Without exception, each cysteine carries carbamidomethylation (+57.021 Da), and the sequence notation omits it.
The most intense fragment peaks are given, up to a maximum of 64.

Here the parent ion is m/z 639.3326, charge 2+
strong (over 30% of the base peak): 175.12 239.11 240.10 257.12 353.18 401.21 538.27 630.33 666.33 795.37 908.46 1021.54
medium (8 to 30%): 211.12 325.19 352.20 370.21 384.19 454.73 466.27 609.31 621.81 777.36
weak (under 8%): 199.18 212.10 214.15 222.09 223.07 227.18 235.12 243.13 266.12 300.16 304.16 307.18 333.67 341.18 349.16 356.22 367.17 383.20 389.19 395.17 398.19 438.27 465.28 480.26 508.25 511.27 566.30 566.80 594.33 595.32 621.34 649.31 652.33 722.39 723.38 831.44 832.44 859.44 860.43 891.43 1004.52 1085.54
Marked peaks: y1 at 175.12, y2 at 304.16, y3 at 401.21, y4 at 538.27, y5 at 609.31, y6 at 666.33, y6++ at 333.67, y7 at 795.37, y7++ at 398.19, y8 at 908.46, y8++ at 454.73, y9 at 1021.54, y9++ at 511.27, b2 at 257.12, b3 at 370.21, y3-H2O at 383.20, y3-NH3 at 384.19, y6-NH3 at 649.31, y7-H2O at 777.36, y7-H2O++ at 389.19, y8-NH3 at 891.43, y9-NH3 at 1004.52, y10-H2O++ at 566.30, b2-H2O at 239.11, b2-NH3 at 240.10, b3-H2O at 352.20, b3-NH3 at 353.18, b4-H2O at 465.28, b4-NH3 at 466.27, b5-H2O at 594.33, b6-NH3 at 652.33, b7-H2O at 722.39, b8-H2O at 859.44, b8-NH3 at 860.43, b10-H2O at 1085.54, p-H2O++ at 630.33, internal-IL-CO at 199.18, internal-IL at 227.18, internal-HP at 235.12, internal-LE at 243.13, internal-GAH at 266.12, internal-LEG at 300.16, internal-ILE at 356.22, internal-EGAH at 395.17
Best hit: QQILEGAHPER
Match confidence: 99%
Modified residues: none | From protein: Large ribosomal subunit protein uL13 (rplM, Q5LSS5) | Location: 89-99 | Measured neutral mass: 1276.651 Da | Order not fixed by the main ion series: none

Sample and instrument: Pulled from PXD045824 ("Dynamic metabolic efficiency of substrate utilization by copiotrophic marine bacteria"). Species in the dataset: Alteromonas macleodii and Ruegeria pomeroyi DSS-3. Sample details: strain: DSS-3; material: cells; medium: acetate. Protease: trypsin. Note that the instrument was Orbitrap Fusion.